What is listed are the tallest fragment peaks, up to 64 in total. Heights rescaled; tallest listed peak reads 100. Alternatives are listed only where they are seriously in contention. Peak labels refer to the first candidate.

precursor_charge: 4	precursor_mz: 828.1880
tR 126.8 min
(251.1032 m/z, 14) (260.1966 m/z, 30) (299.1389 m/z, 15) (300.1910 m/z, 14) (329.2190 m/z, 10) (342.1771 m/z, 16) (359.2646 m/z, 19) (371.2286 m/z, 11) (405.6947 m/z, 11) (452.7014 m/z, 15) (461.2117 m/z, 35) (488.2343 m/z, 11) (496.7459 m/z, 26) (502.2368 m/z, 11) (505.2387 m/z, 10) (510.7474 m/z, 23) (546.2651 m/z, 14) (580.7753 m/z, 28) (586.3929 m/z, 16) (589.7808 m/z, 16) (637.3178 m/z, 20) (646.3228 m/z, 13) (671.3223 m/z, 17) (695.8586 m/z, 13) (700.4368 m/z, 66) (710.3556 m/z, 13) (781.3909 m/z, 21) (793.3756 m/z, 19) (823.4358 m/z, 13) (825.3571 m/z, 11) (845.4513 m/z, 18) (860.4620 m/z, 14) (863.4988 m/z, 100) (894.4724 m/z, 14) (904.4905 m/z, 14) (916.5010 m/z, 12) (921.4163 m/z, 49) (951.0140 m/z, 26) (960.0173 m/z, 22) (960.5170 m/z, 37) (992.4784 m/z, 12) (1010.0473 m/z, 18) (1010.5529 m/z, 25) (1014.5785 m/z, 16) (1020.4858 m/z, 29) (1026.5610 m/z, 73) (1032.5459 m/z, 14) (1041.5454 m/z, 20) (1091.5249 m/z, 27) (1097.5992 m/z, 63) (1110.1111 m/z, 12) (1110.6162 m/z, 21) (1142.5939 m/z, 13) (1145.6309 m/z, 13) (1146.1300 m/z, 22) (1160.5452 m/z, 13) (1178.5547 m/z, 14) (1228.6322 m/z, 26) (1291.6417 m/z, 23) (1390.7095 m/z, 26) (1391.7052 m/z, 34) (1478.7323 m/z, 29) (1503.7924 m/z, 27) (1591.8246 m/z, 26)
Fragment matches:
260.1966	y2 +LK
359.2646	y3 +V
586.3929	y5 +NL
700.4368	y6 +N
863.4988	y7 +Y
1026.5610	y8 +Y
1097.5992	y9 +A
1228.6322	y10 +M
1391.7052	y11 +Y
1478.7323	y12 +S
1591.8246	y13 +L
860.4620	y14^2 +K
960.5170	y16^2 +IS
1010.0473	y17^2 +V
1110.1111	y19^2 +SL
1145.6309	y20^2 +A
251.1032	b2 +SY
921.4163	b8
461.2117	b8^2
1020.4858	b9 +V
510.7474	b9^2
1091.5249	b10 +A
546.2651	b10^2
1178.5547	b11 +S
589.7808	b11^2
1291.6417	b12 +L
646.3228	b12^2
1390.7095	b13 +V
695.8586	b13^2
1503.7924	b14 +I
916.5010	b17^2 +SKL
960.0173	b18^2 +S
1041.5454	b19^2 +Y
1142.5939	b21^2 +MA
452.7014	b8-NH3^2
502.2368	b9-NH3^2
1160.5452	b11-H2O
580.7753	b11-H2O^2
637.3178	b12-H2O^2
951.0140	b18-H2O^2
1032.5459	b19-H2O^2
300.1910	internal SLV
329.2190	internal ISK
342.1771	internal NQV
371.2286	internal VASL
505.2387	internal YNNL
1010.5529	y17^2+i
1110.6162	y19^2+i
1146.1300	y20^2+i
Peptide candidates: {"SYGQRSNQVASLVISKLSYMAYYNNLVLK": "high, 99%"}
Elemental formula: C149H237N39O44S
Calculated monoisotopic mass: 3308.7227 Da
Precursor error: +0.0 ppm
Share of listed intensity explained: 84%
Cleavages seen: 20 of 28
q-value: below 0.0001
Protein: Vitellogenin (NEMVEDRAFT_v1g205229, A7S177)
Residues: 661-689
Species: Nematostella vectensis
Precursor neutral mass: 3308.723 Da
Residues whose order the peaks leave open: S1-Y2, G3-Q8, N25-L26, L28-K29

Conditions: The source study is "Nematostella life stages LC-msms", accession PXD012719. The analysed material came from Nematostella vectensis. The peptides result from digestion with trypsin. MS/MS on Q Exactive, fragmentation by HCD.